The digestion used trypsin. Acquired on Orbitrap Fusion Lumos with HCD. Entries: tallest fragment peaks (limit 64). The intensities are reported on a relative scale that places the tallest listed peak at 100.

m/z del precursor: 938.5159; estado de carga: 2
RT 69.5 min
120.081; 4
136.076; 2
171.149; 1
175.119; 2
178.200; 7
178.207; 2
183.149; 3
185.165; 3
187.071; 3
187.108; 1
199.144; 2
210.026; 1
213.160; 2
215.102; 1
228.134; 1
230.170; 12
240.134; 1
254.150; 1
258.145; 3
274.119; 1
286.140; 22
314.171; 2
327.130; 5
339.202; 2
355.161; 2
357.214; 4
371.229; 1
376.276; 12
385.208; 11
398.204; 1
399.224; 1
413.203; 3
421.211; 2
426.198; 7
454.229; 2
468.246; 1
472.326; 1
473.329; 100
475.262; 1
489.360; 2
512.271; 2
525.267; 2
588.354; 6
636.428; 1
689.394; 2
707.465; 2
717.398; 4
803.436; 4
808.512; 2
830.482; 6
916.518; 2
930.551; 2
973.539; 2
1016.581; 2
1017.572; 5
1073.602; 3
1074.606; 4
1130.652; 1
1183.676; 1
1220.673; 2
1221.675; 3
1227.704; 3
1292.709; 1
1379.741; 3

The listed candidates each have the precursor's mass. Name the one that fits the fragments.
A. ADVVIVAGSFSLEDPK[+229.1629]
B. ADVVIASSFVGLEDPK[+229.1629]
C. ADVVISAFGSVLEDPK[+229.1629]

Answer C: ADVVISAFGSVLEDPK[+229.1629]. For the b and y ions, the match counts are 8 for A, 9 for B and 12 for C.

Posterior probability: 99%
Marked peaks:
mz,ion
473.329,y2
286.140,b3
376.276,y1
230.170,intact tag
385.208,b4
588.354,y3
830.482,y5
120.081,Imm-F
803.436,b8
357.214,a4
717.398,y4
185.165,int(VI-CO)
1073.602,y8
258.145,a3
187.071,b2
1220.673,y9
199.144,int(VV)
1016.581,y7
314.171,int(DVV)
213.160,int(VI)
371.229,int(VISA)
171.149,int(VV-CO)
187.108,int(SV)
215.102,int(DV)